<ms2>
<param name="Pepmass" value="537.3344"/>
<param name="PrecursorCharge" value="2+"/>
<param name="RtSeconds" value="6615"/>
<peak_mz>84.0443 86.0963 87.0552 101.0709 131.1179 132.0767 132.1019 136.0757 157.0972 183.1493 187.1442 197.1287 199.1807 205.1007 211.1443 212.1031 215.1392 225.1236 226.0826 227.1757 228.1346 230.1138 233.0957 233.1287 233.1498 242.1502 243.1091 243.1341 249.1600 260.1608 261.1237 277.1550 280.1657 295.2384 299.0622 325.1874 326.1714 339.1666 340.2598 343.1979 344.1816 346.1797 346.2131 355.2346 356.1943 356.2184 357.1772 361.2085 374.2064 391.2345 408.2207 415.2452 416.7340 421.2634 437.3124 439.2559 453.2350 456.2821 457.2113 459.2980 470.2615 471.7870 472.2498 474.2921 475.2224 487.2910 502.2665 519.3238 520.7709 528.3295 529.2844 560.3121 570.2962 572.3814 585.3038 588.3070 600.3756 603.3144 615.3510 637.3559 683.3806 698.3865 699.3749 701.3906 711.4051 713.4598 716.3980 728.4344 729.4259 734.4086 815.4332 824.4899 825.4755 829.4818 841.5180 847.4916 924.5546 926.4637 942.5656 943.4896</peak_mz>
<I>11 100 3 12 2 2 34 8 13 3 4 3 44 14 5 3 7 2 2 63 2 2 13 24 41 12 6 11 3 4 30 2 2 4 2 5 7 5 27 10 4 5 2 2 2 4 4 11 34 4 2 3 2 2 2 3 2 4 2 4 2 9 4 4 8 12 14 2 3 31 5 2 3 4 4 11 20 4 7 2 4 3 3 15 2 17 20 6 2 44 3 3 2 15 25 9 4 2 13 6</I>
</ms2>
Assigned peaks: {"y1": 132.1019, "y2": 233.1498, "y3": 361.2085, "y4": 474.2921, "y5": 637.3559, "y6": 734.4086, "y7": 847.4916, "b2": 227.1757, "b3": 340.2598, "b4": 437.3124, "b5": 600.3756, "b6": 713.4598, "b7": 841.5180, "b8": 942.5656, "y2-H2O": 215.1392, "y3-H2O": 343.1979, "y3-NH3": 344.1816, "y4-H2O": 456.2821, "y6-H2O": 716.3980, "y7-H2O": 829.4818, "b7-NH3": 824.4899, "b8-H2O": 924.5546, "a2": 199.1807, "a5": 572.3814, "precursor-H2O 2+": 528.3295, "int(LP-CO)": 183.1493, "int(LP)": 211.1443, "int(QT-H2O)": 212.1031, "int(QT)": 230.1138, "int(PY-CO)": 233.1287, "int(LQ)": 242.1502, "int(YL-CO)": 249.1600, "int(PY)": 261.1237, "int(YL)": 277.1550, "int(PYLQ)": 502.2665, "int(PYLQT)": 603.3144, "imm(Q-NH3)": 84.0443, "imm(L/I)": 86.0963, "imm(Q)": 101.0709, "imm(Y)": 136.0757}
Peptide call: ILLPYLQTL
Chance of being right: 0.99
Precursor mass error: +0.9 ppm; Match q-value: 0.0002; From protein: Protein mono-ADP-ribosyltransferase TIPARP (TIPARP, Q7Z3E1); Taxon: Homo sapiens; Observed mass: 1072.654 Da; Residues whose order the peaks leave open: none
Probably co-isolated: TMLELINQL (2+), giving b2 233.0957, y2 260.1608, b3 346.1797, y3 374.2064, b4 475.2224, y4 487.2910, b5 588.3070, b6 701.3906, b7 815.4332, b8 943.4896

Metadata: Sample organism: Homo sapiens. Recorded for this sample: run type: fraction series; strain: SK-N-MC expressing HLA-A*02:01; material: cells; health: Ewing sarcoma; treatment: interferon gamma; dose: 100 IU/mL; time: 24 h; extract: HLA class I peptides (bb7.2 immunoprecipitation); fraction: 3. Keep in mind that nobody digested this sample with a protease before measuring it. The measurements used Orbitrap Fusion as the mass spectrometer and HCD for fragmentation.